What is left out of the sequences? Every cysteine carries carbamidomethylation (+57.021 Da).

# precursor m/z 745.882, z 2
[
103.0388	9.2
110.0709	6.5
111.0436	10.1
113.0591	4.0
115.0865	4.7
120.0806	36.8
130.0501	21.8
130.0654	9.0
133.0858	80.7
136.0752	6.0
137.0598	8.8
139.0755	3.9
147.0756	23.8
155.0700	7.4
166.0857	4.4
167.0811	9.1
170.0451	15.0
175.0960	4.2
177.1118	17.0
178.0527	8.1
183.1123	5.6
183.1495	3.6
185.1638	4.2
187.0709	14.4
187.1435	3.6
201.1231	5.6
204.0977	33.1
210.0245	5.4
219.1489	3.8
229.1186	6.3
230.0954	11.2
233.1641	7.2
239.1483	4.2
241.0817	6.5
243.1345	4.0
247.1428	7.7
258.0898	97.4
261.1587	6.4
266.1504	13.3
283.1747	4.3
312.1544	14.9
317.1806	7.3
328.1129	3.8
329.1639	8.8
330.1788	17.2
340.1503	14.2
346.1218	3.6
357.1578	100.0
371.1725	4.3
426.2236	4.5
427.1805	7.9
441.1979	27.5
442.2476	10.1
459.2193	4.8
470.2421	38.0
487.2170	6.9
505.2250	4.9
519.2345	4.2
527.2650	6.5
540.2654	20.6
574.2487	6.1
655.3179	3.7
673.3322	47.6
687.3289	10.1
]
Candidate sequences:
1. EEVFLSIPCVLGQ, 85%
2. other, 15%
Mods: only the fixed ones
Elemental formula: C67H107N15O21S
Monoisotopic mass: 1489.7487 Da
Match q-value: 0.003
Protein match: L-lactate dehydrogenase C chain (Ldhc, P00342)
Taxon: Mus musculus
Observed mass: 1489.749 Da
Peptide ends: one end was not made by the enzyme
Order taken from the database: E1-F4, L5-I7, P8-V10
Fragment assignments:
- y1, 147.0756
- y2, 204.0977
- y3, 317.1806
- y6, 673.3322
- b4, 505.2250
- y1-NH3, 130.0501
- y2-NH3, 187.0709
- b2-H2O, 241.0817
- b3-H2O, 340.1503
- b4-H2O, 487.2170
- b6-H2O, 687.3289
- internal-PCV, 357.1578
- internal-IPC, 371.1725
- internal-IPCV, 470.2421
- internal-PCVLG, 527.2650
- imm(F), 120.0806

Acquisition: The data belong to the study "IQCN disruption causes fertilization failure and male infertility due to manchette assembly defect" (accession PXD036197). The sample originates from Mus musculus. Recorded for this sample: strain: C57BL/6J; material: testis; time: 8 weeks of age; extract: calmodulin immunoprecipitation eluate. Digestion was done with trypsin. Measurements were performed with Q Exactive HF as the instrument. Fragment m/z values are singly charged equivalents where a charge could be assigned, and as recorded otherwise.